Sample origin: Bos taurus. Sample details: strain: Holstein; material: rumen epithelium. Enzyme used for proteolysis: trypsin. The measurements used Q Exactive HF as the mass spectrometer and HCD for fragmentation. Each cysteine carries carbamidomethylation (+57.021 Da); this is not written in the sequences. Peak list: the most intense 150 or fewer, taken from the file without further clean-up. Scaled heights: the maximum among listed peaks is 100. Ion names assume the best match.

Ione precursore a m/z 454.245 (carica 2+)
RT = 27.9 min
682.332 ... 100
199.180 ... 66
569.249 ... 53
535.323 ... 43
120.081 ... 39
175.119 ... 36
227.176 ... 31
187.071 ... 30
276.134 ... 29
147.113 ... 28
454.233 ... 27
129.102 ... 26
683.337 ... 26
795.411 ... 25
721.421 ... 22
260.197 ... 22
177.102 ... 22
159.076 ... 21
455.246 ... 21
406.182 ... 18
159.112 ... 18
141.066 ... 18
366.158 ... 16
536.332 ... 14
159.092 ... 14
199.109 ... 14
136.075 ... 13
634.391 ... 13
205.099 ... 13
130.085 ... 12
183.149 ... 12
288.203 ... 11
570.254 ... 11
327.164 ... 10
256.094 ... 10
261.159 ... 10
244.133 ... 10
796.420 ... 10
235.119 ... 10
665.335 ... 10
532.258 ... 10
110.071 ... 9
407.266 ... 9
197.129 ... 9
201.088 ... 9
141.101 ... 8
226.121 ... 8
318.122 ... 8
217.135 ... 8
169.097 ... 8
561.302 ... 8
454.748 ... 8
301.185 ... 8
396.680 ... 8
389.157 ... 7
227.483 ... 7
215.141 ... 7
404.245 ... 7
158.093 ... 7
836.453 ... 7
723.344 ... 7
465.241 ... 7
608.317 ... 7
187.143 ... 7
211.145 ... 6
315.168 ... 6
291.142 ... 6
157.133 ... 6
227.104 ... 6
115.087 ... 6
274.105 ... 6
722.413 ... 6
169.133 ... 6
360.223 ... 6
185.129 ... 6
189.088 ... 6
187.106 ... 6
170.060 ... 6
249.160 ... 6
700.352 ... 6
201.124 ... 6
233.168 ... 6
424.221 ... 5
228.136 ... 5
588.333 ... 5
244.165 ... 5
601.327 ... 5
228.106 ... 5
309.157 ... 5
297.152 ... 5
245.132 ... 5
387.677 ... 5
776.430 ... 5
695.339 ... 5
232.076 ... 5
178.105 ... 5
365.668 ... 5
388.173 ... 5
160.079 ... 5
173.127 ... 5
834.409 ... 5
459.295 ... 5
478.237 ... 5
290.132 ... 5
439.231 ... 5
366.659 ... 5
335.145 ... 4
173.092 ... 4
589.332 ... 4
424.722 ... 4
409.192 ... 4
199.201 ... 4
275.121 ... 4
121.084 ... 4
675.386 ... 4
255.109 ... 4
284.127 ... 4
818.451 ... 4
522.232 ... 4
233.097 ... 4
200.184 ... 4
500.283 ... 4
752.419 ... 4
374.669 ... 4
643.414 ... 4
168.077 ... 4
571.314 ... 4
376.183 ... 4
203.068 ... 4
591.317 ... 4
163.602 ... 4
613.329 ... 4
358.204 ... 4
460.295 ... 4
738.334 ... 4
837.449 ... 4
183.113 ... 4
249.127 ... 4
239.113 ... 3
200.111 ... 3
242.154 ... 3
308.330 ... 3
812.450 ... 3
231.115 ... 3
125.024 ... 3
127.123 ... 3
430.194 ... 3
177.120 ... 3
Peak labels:
120.081: Imm-F
121.084: Imm-F M+1
129.102: y1-H2O
130.085: y1-NH3
147.113: y1
159.076: a2
160.079: a2 M+1
187.071: b2
228.136: internal VGA
256.094: b3-H2O
260.197: y2
274.105: b3
276.134: internal GAF
315.168: internal SVGA
407.266: y3
430.194: b5
460.295: y4-H2O
535.323: y5
634.391: y6
721.421: y7
836.453: y8
837.449: y8 M+1
Leading candidate: ADSVGAFIK
Confidence: 99%
Modified residues: none; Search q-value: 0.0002; From protein: Laminin subunit alpha-2 (LAMA2, F1MMT2); Taxon: Bos taurus; Measured neutral mass: 906.475 Da